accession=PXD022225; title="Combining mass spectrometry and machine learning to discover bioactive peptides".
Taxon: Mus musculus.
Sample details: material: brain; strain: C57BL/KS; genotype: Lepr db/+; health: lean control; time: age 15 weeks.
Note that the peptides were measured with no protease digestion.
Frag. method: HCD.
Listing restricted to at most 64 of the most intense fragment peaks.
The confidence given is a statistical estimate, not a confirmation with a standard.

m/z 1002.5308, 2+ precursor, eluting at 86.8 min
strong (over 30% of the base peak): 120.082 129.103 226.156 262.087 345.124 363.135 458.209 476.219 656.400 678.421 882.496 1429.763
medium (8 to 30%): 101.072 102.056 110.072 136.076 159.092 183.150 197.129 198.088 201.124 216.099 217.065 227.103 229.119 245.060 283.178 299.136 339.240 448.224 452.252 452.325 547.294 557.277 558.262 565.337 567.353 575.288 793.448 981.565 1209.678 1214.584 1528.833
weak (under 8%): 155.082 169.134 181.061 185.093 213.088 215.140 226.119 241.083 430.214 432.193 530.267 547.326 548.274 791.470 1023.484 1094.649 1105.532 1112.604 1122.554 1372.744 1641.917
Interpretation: M(ox)NTLVGYDLVPEPKIIDA, 99%
Mods: oxidation on M1; Chemical formula: C90H146N20O29S; Error: +9.2 ppm; Cleavages seen: 10 of 17; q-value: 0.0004; Protein's organism: Mus musculus; Neutral mass: 2003.047 Da; Order not fixed by the main ion series: M1-N2, P11-E12, P13-A18
Ion assignments: 102.056 -> immonium E, 136.076 -> immonium Y, 169.134 -> internal VP-CO, 197.129 -> internal VP, 198.088 -> b2-CH4SO, 201.124 -> internal DL-CO, 215.140 -> internal TL, 216.099 -> internal NT, 226.156 -> internal PK, 227.103 -> internal PE, 229.119 -> internal DL, 245.060 -> b2-NH3, 262.087 -> b2, 299.136 -> b3-CH4SO, 339.240 -> internal PKI, 345.124 -> b3-H2O, 363.135 -> b3, 448.224 -> a4, 452.252 -> internal PEPK, 452.325 -> internal PKII, 458.209 -> b4-H2O, 476.219 -> b4, 547.294 -> a5, 557.277 -> b5-H2O, 558.262 -> b5-NH3, 565.337 -> internal PEPKI, 567.353 -> internal PKIID, 575.288 -> b5, 656.400 -> y6, 678.421 -> internal PEPKII, 882.496 -> y8, 981.565 -> y9, 1023.484 -> b9, 1094.649 -> y10, 1105.532 -> b10-NH3, 1122.554 -> b10, 1209.678 -> y11, 1372.744 -> y12, 1429.763 -> y13, 1528.833 -> y14, 1641.917 -> y15